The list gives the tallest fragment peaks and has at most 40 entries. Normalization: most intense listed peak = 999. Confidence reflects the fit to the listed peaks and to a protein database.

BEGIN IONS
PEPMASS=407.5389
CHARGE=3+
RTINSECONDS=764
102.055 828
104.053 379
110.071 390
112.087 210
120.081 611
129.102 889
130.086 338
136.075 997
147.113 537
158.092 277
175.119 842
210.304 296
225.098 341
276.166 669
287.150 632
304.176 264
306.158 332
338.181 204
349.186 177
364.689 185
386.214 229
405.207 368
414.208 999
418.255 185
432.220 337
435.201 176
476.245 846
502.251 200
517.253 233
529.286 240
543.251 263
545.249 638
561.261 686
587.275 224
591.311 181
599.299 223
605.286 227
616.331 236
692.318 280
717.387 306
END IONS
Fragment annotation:
| m/z | ion |
|---|---|
| 175.119 | y1 +R |
| 276.166 | y2 +T |
| 405.207 | y3 +E |
| 476.245 | y4 +A |
| 605.286 | y5 +E |
| 692.318 | y6 +S |
| 304.176 | b2 +FR |
| 529.286 | b4 +PQ |
| 158.092 | y1-17 |
| 587.275 | y5-18 |
| 287.150 | b2-17 |
| 599.299 | b5-17 |
| 102.055 | immonium E |
| 112.087 | immonium R-17 |
| 120.081 | immonium F |
Peptide candidates:
#1 FRPQSEAETR	very strong
Modifications: none | Formula: C51H81N17O18 | Precursor error: +0.3 ppm | Matched intensity: 41% | Cleavages seen: 7 of 9 | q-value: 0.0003 | Observed mass: 1219.595 Da

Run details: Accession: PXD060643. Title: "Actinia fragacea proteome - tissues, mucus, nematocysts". Taxon: Actinia fragacea. Sample details: material: nematocysts; extract: SDT buffer protein extract, trypsin digest. For digestion, trypsin was used. Measurements were performed with Q Exactive HF as the instrument.